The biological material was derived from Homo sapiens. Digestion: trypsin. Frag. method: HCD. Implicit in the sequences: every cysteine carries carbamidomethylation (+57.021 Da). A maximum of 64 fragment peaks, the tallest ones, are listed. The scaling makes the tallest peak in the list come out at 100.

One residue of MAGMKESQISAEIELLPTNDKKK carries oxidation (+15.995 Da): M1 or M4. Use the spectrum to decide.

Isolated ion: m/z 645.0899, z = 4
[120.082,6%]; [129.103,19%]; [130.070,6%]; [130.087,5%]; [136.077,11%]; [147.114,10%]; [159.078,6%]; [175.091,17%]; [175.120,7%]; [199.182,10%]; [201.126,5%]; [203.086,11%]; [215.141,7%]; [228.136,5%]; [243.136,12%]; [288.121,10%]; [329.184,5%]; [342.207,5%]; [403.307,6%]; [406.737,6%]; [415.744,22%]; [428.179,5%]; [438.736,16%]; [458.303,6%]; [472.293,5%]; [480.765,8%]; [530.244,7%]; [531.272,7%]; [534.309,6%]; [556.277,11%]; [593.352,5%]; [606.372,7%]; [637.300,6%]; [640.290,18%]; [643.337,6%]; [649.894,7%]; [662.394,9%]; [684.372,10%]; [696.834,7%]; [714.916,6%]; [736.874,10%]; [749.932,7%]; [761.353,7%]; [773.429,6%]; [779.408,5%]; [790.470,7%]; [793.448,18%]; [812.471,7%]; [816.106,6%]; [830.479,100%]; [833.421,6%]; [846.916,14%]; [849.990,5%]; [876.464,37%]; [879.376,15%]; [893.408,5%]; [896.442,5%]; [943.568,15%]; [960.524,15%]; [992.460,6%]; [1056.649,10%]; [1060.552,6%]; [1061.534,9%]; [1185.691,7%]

Ion evidence (b2 at 203.086 and y22^3 at 816.106) fits M4, not M1. Modified at M4: MAGM(ox)KESQISAEIELLPTNDKKK.

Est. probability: 85%
Could also be: M(ox)AGMKESQISAEIELLPTNDKKK (10%)
Interpreted peaks for the first candidate:
mz,ion
147.114,y1
403.307,y3
830.479,y7
415.744,y7^2
943.568,y8
1056.649,y9
1185.691,y10
593.352,y10^2
649.894,y11^2
749.932,y13^2
793.448,y14^2
849.990,y15^2
816.106,y22^3
203.086,b2
879.376,b8
992.460,b9
640.290,b12^2
696.834,b13^2
761.353,b14^2
129.103,y1-H2O
130.087,y1-NH3
812.471,y7-H2O
406.737,y7-H2O^2
175.091,a2
159.078,internal SA
201.126,internal IS
215.141,internal EI-CO
243.136,internal EI
288.121,internal SAE
329.184,internal SQI
428.179,internal PTND
556.277,internal PTNDK
684.372,internal PTNDKK